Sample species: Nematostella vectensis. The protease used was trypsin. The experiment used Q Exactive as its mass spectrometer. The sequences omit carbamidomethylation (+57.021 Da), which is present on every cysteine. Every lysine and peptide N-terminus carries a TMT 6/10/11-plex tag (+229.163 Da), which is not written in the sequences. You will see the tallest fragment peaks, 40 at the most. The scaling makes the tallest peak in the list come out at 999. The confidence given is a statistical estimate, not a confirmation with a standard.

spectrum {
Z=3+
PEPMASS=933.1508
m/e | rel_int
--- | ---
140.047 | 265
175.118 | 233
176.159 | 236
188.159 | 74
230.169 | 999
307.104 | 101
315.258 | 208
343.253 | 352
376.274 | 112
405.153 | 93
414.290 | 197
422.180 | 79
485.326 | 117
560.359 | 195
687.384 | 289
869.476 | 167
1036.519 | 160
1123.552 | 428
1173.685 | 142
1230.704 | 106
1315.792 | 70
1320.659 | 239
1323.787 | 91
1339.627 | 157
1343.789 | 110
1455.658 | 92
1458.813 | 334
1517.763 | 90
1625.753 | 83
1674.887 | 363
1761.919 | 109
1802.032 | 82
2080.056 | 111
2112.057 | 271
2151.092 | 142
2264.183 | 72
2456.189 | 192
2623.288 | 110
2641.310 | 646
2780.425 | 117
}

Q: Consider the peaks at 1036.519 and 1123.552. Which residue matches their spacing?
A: The distance between the peaks is 87.033, which fits the residue mass of serine (S), 87.032.

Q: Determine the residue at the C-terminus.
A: R = arginine.

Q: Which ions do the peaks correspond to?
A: 175.118 y1 +R, 422.180 y3 +CS, 1036.519 y9, 1123.552 y10 +S, 1339.627 y12 +TD, 343.253 b1 +I, 414.290 b2 +A, 485.326 b3 +A, 687.384 b5 +SD, 1173.685 b7 +KE, 1230.704 b8 +G, 1343.789 b9 +I, 1458.813 b10 +D, 1674.887 b12 +TD, 1761.919 b13 +S, 405.153 y3-NH3, 315.258 a1, 1315.792 a9, 230.169 tag ion

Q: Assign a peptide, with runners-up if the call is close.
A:
- IAASDKEGIDTDSPYGALICSR - high, 99%